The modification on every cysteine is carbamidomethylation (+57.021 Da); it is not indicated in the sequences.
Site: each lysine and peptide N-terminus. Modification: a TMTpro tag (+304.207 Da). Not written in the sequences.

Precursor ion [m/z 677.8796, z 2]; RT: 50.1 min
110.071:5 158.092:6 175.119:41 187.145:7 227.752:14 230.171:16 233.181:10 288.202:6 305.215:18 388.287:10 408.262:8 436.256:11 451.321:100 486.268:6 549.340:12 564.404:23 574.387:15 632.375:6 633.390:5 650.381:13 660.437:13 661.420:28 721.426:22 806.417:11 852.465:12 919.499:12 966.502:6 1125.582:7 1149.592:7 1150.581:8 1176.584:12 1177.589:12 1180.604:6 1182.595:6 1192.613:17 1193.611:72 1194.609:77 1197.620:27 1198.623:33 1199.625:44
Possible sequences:
  MITAMNTIR: secure
Formula: C51[13C]7H104N14[15N]2O16S2; Precursor error: +1.0 ppm; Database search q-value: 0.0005; Source protein: Kelch-like ECH-associated protein 1 (KEAP1, Q14145); Organism: Homo sapiens
Marked peaks: y1-NH3 (158.09), y1 (175.12), y2 (288.20), cleaved tag (305.22), a1 (408.26), b1 (436.26), y4-NH3 (486.27), b2 (549.34), b3-H2O (632.38), b3 (650.38), b4 (721.43), y7 (806.42), b5 (852.47), y8 (919.50), b6 (966.50)

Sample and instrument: Taxon: Homo sapiens. Sample details: material: cells. Digestion of the proteins employed trypsin. Precursor fragmentation: HCD.